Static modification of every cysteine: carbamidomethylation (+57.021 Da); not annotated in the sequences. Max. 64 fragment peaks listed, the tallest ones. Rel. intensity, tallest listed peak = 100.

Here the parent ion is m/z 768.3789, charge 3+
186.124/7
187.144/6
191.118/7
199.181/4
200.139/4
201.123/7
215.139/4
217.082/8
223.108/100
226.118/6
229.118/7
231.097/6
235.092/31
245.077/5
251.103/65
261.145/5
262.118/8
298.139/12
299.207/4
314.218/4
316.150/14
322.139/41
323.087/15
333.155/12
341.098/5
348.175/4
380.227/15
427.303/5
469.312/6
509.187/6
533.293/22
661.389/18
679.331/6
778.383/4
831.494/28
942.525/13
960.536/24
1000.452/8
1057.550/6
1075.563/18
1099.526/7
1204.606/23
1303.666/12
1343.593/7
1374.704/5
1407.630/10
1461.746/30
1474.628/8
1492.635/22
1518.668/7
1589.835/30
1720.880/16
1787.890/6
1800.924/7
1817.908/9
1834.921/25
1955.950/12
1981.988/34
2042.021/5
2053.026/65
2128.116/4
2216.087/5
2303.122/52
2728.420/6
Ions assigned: 235.092 (y2) | 348.175 (y3) | 533.293 (y5) | 661.389 (y6) | 831.494 (y8) | 960.536 (y9) | 1075.563 (y10) | 1204.606 (y11) | 1303.666 (y12) | 1374.704 (y13) | 1461.746 (y14) | 1589.835 (y15) | 1720.880 (y16) | 1834.921 (y17) | 1981.988 (y18) | 2053.026 (y19) | 2216.087 (y20) | 251.103 (b2) | 322.139 (b3) | 1000.452 (b9) | 1099.526 (b10) | 1343.593 (b12) | 1955.950 (b18) | 217.082 (y2-18) | 942.525 (y9-18) | 1057.550 (y10-18) | 1817.908 (y17-17) | 223.108 (a2) | 2303.122 (parent) | 186.124 (internal KG) | 201.123 (internal IS) | 229.118 (internal VE) | 245.077 (internal ED) | 262.118 (internal FN) | 299.207 (internal GLK) | 314.218 (internal KGK) | 333.155 (internal AFN) | 427.303 (internal LKGK)
Leading candidate: SYAFNMKSAVEDEGLKGKISE (0.99)
PTMs: none
Theoretical neutral mass: 2302.1151 Da
Mass error: -0.1 ppm
Backbone bonds with an ion: 17 of 20
Source protein: Heat shock 70 kDa protein 1A (HSPA1A, P0DMV8)
Protein's organism: Homo sapiens
Measured neutral mass: 2302.115 Da
Residues whose order the peaks leave open: G14-L15, G17-K18, S20-E21

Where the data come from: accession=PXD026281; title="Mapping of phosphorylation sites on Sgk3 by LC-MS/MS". Derived from Homo sapiens. The sample: strain: HEK 293T cells (expression host); material: purified recombinant Sgk3 protein; extract: GluC digest. Peptides were generated by digestion with Glu-C. Analysis was carried out on Q Exactive. Where isotope peaks gave a fragment's charge, it was converted to its singly charged m/z.